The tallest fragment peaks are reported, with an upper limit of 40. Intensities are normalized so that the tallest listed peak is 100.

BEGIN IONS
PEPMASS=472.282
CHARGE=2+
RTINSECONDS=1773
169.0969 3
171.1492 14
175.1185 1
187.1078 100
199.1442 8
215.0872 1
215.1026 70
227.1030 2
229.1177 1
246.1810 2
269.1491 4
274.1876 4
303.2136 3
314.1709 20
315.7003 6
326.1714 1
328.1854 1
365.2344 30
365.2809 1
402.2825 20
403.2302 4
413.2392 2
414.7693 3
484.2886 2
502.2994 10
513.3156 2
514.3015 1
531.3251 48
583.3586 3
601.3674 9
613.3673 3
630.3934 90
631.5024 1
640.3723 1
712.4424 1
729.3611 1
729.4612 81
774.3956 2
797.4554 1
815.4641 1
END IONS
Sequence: DVVVEVRK
Reliability: very high
Runners-up: none
PTMs: none | Share of listed intensity explained: 91% | Cleavages seen: 7 of 7 | Protein: 2-oxoglutarate:ferredoxin oxidoreductase (aq_1166, O67228) | Position in protein: 188-195 | Observed mass: 942.549 Da | Residues the ladder does not order: none
What each peak is:
- 171.15: internal-VV-CO
- 187.11: a2
- 199.14: internal-VV
- 215.10: b2
- 229.12: internal-VE
- 303.21: y2
- 314.17: b3
- 315.70: y5++
- 328.19: internal-VVE
- 365.23: y6++
- 402.28: y3
- 413.24: b4
- 414.77: y7++
- 484.29: internal-VEVR
- 513.32: y4-H2O
- 514.30: y4-NH3
- 531.33: y4
- 613.37: y5-NH3
- 630.39: y5
- 729.46: y6
- 797.46: b7

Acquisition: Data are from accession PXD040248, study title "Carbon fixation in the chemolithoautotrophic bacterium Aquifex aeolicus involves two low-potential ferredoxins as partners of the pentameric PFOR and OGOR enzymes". Sample from Aquifex aeolicus. Recorded for this sample: strain: VF5; material: cells; medium: SME mineral medium with H2/CO2 and thiosulfate; time: late exponential phase; extract: soluble fraction. Digestion protease: trypsin. The measurements used Q Exactive as the mass spectrometer and HCD for fragmentation.